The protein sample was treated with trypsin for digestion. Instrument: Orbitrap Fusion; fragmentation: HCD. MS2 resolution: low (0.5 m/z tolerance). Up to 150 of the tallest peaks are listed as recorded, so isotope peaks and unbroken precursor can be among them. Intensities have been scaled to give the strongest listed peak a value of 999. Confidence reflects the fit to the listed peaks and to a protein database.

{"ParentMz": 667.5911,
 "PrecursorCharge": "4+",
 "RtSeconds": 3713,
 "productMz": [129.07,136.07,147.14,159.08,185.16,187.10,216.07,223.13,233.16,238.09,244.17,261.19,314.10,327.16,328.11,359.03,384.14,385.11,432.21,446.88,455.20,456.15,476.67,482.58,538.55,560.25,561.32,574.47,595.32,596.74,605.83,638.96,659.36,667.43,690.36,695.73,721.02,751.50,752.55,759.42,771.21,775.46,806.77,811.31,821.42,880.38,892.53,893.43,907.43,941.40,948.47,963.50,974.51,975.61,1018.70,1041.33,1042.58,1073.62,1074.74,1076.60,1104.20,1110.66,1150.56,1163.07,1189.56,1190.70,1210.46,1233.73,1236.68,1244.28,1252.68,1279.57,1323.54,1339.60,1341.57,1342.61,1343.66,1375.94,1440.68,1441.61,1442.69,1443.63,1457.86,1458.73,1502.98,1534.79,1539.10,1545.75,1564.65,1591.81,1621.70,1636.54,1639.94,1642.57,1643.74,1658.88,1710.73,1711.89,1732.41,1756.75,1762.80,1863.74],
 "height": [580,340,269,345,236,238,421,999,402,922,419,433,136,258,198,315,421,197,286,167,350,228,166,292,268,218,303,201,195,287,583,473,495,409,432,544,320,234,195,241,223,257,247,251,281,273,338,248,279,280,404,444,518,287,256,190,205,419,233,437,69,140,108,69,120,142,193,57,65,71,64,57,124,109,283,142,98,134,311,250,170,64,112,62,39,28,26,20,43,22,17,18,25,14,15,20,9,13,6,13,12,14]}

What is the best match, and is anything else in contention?
NETASKEDQFQLSLLAAMGTTQRK
Estimated confidence: very high, 99%
Not ruled out: none

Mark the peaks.
129.07 y1-H2O; 147.14 y1; 216.07 a2; 244.17 b2; 327.16 b3-H2O; 446.88 y8++; 595.32 y11++; 638.96 y12++; 690.36 y6; 695.73 y13++; 759.42 y14++; 775.46 y21+++; 821.42 y7; 892.53 y8; 893.43 y8 isotope; 963.50 y9; 1076.60 y10; 1150.56 b10; 1189.56 y11; 1591.81 b14

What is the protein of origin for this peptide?
Coatomer subunit beta (copb1.L, Q6GNR5), residues 687 to 710; it is shared, with other genes numbering 1.

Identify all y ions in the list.
y1, y6, y7, y8, y9, y10, y11, y12, y13, y14 and y21.

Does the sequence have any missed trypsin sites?
Cleavage was missed after K6 and R23, for a total of 2.

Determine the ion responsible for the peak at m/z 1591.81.
That's b14 at m/z 1591.81, in other words the first 14 residues (NETASKEDQFQLSL), charge 1+.